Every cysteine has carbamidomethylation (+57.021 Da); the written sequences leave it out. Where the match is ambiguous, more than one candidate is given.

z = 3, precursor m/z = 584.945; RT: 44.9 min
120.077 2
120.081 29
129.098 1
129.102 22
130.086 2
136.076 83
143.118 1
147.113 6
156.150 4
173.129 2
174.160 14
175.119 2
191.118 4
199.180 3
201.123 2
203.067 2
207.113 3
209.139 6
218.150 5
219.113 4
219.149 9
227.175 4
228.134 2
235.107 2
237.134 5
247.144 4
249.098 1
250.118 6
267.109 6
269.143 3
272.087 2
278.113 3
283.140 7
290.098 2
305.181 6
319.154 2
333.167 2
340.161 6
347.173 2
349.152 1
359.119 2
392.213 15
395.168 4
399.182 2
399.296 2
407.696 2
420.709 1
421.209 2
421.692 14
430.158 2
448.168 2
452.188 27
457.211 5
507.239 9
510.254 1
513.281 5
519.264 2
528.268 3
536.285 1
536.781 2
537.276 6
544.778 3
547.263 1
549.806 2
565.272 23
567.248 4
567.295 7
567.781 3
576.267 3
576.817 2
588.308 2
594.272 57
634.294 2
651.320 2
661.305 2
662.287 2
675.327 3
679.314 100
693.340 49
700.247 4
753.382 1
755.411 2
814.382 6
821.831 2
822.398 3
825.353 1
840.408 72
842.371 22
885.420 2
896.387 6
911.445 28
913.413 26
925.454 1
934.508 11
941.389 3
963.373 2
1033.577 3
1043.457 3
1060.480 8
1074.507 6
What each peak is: 147.113 y1; 218.150 y2; 305.181 y3; 392.213 y4; 507.239 y5; 594.272 y6; 693.340 y7; 347.173 y7++; 840.408 y8; 420.709 y8++; 911.445 y9; 1074.507 y10; 651.320 y12++; 267.109 b2; 395.168 b4; 452.188 b5; 565.272 b6; 283.140 b6++; 679.314 b7; 340.161 b7++; 842.371 b8; 421.692 b8++; 913.413 b9; 457.211 b9++; 1060.480 b10; 129.102 y1-H2O; 130.086 y1-NH3; 201.123 y2-NH3; 576.267 y6-H2O; 675.327 y7-H2O; 822.398 y8-H2O; 249.098 b2-H2O; 547.263 b6-H2O; 661.305 b7-H2O; 662.287 b7-NH3; 825.353 b8-NH3; 896.387 b9-NH3; 1043.457 b10-NH3; 537.276 a6; 814.382 a8; 885.420 a9; 191.118 int(AF-CO); 203.067 int(SD); 207.113 int(YA-CO); 219.113 int(AF); 219.149 int(FV-CO); 228.134 int(IN); 235.107 int(YA); 247.144 int(FV); 250.118 int(NY-CO); 272.087 int(SDS-H2O); 278.113 int(NY); 290.098 int(SDS); 349.152 int(NYA); 120.081 F immonium; 136.076 Y immonium
First choice: HEGAGINYAFVSDSSAK
How sure: 99%
Mods: none
Theoretical neutral mass: 1751.8115 Da
Explained intensity: 85%
Neutral mass: 1751.813 Da

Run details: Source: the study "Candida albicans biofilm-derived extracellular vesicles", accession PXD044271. Biological source: Candida albicans. Experimental condition: strain: SC5314; material: biofilm-derived extracellular vesicles; medium: RPMI 1640 with HEPES; time: 48 h biofilm growth. Peptides were produced with trypsin as the protease. The spectra were recorded on Q Exactive HF.